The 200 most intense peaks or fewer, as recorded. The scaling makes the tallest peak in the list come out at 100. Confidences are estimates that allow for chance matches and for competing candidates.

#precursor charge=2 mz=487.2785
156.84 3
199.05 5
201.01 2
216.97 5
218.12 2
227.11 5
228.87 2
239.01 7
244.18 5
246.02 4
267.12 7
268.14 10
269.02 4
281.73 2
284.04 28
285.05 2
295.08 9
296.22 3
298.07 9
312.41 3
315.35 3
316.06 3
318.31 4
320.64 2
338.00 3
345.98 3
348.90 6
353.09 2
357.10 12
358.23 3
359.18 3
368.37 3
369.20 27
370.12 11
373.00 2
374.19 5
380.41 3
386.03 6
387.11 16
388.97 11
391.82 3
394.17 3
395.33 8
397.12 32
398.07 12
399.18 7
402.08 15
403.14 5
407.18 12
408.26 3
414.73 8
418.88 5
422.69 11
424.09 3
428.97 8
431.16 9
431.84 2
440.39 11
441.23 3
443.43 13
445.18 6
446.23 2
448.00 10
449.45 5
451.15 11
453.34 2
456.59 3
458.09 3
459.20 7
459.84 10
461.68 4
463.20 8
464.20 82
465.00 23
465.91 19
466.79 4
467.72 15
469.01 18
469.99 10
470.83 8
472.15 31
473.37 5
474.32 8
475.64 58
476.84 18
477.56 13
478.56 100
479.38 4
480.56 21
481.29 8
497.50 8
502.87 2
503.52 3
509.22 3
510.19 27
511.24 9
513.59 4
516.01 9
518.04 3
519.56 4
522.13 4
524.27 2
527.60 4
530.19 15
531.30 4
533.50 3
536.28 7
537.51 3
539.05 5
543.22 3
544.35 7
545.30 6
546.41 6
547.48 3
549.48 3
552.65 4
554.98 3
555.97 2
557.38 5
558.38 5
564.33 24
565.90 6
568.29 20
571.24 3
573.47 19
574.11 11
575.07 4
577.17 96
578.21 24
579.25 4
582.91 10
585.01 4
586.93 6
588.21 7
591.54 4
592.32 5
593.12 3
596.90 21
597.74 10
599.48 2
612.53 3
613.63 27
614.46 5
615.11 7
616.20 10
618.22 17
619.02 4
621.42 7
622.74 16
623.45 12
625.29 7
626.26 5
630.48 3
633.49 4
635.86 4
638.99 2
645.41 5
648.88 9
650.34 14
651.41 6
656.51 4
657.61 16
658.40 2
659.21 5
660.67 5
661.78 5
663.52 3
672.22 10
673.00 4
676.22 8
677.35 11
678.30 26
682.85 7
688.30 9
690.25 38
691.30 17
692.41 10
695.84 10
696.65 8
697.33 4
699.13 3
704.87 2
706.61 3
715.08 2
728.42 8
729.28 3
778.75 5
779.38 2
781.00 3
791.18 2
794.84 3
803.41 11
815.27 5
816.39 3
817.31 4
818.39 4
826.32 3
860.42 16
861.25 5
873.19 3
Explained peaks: [(246.02, "y2"), (464.20, "y4"), (577.17, "y5"), (690.25, "y6"), (803.41, "y7"), (402.08, "y7++"), (860.42, "y8"), (284.04, "b3"), (397.12, "b4"), (510.19, "b5"), (625.29, "b6"), (672.22, "y6-H2O"), (478.56, "precursor-H2O++"), (465.00, "y4 isotope"), (511.24, "b5 isotope"), (578.21, "y5 isotope"), (691.30, "y6 isotope"), (861.25, "y8 isotope")]
Proposed peptides: {"LGLLLDCAR": "99%"}
Modifications: none
Matched intensity: 30%
Bonds covered: 7 of 8
Stretches of unproven order: A8-R9

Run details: The protein sample was treated with trypsin for digestion. These are CID spectra. Fragment m/z values are accurate only to about 0.5.